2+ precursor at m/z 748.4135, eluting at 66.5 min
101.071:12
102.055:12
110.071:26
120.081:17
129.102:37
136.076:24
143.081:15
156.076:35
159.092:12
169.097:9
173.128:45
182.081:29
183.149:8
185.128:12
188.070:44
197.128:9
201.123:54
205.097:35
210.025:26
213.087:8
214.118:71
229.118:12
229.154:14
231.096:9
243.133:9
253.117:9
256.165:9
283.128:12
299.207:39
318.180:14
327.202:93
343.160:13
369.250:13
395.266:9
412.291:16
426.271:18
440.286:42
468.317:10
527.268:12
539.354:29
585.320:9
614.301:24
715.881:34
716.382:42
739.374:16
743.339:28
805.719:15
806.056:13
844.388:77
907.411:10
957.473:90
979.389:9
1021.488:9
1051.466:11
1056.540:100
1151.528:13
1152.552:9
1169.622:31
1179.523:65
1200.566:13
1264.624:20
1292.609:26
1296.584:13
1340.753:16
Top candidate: AAALIVLTESGRSAH
How sure: very high, 99%
Competing matches: none
PTMs: none; Precursor error: -2.0 ppm; Explained intensity: 50%; Bond coverage: 10 of 14; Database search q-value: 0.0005; Source protein: Isoform M1 of Pyruvate kinase PKM (PKM, P14618-2); Residues: 425-439; Taxon: Homo sapiens; Specificity: one end was not made by the enzyme; Residues the ladder does not order: G11-A14
What each peak is:
- y1, 156.076
- y5, 527.268
- y6, 614.301
- y7, 743.339
- y8, 844.388
- y9, 957.473
- y10, 1056.540
- y11, 1169.622
- y11^2, 585.320
- b2, 143.081
- b3, 214.118
- b4, 327.202
- b5, 440.286
- b6, 539.354
- b14, 1340.753
- a4, 299.207
- a5, 412.291
- int. AL, 185.128
- int. TE-18, 213.087
- int. TE, 231.096
- int. AAL, 256.165
- int. AALI, 369.250
- imm. E, 102.055
- imm. H, 110.071

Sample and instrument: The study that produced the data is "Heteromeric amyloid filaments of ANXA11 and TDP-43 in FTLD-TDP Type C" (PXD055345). Organism(s): Homo sapiens. Recorded for this sample: material: prefrontal cortex, sarkosyl-insoluble filament extract; clinical group: FTLD-TDP type C; extract: sarkosyl-insoluble, chymotrypsin digest; fraction: 1. Proteolytic enzyme: chymotrypsin. The fragmentation method was HCD, and the measurements were made on Q Exactive Plus.